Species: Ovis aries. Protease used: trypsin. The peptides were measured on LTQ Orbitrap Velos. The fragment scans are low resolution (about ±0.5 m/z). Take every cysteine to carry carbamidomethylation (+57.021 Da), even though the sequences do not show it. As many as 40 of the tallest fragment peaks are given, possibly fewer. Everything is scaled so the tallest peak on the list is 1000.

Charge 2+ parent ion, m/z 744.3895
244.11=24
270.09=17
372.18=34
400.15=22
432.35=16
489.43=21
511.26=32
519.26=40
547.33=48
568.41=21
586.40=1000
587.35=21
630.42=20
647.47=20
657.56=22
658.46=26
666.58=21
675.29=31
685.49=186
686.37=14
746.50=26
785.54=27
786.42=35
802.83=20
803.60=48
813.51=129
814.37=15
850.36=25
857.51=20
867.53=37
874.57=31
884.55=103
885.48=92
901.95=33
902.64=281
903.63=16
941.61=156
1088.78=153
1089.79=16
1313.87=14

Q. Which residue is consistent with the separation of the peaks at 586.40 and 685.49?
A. The gap equals 99.09 and corresponds to valine (V), which has a residue mass of 99.07.

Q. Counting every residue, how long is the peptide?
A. It contains 14 residues.

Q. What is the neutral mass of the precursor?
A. Computed: 1486.764 Da. Method: (m/z − 1.00728) × 2.

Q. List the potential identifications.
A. GVGWFQQVPGSGLR
Probability correct: 0.99
Other candidates: nothing close

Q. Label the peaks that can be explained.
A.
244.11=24 none
270.09=17 none
372.18=34 a4
400.15=22 b4
432.35=16 y4
489.43=21 y5
511.26=32 none
519.26=40 a5
547.33=48 b5
568.41=21 y6-H2O
586.40=1000 y6
587.35=21 y6 13C
630.42=20 none
647.47=20 none
657.56=22 none
658.46=26 b6-NH3
666.58=21 y12++
675.29=31 b6
685.49=186 y7
686.37=14 y7 13C
746.50=26 none
785.54=27 b7-H2O
786.42=35 b7-NH3
802.83=20 none
803.60=48 b7
813.51=129 y8
814.37=15 y8 13C
850.36=25 none
857.51=20 none
867.53=37 none
874.57=31 a8
884.55=103 b8-H2O
885.48=92 none
901.95=33 none
902.64=281 b8
903.63=16 b8 13C
941.61=156 y9
1088.78=153 y10
1089.79=16 y10 13C
1313.87=14 none

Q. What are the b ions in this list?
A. b4, b5, b6, b7 and b8.

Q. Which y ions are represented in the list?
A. y4, y5, y6, y7, y8, y9, y10 and y12.